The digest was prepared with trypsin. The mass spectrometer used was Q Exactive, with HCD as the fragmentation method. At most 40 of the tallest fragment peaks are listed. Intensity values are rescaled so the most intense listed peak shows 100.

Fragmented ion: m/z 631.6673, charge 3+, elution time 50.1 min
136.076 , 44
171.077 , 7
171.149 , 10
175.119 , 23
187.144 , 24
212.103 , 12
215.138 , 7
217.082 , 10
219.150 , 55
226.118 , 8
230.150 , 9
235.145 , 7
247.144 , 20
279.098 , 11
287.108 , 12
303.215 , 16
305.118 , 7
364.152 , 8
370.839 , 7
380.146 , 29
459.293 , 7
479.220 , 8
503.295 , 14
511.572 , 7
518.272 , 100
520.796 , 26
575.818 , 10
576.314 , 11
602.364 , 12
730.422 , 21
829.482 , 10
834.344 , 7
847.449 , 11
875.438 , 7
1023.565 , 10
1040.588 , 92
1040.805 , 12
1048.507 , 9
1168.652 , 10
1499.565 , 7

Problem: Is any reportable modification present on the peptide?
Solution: No reportable modification.

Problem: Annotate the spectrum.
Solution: y1 +R = 175.119; y2 +K = 303.215; y4 +AE = 503.295; y5 +V = 602.364; y6 +Q = 730.422; y7 +V = 829.482; y9 +PN = 1040.588; y9++ = 520.796; y10 +Q = 1168.652; b2 +VF = 247.144; y9-NH3 = 1023.565; y10-H2O++ = 575.818; y10-NH3++ = 576.314; a2 = 219.150; int. PN = 212.103; int. TD = 217.082; int. QP = 226.118; int. DY = 279.098; int. FTD = 364.152; int. TDY = 380.146; immonium Y = 136.076

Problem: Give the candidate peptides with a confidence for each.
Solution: VFTDYVQPNVQVAEKR
Probability correct: 99%
Next best: none

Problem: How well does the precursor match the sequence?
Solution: The m/z calculates to 631.6670, so the error is +0.5 ppm.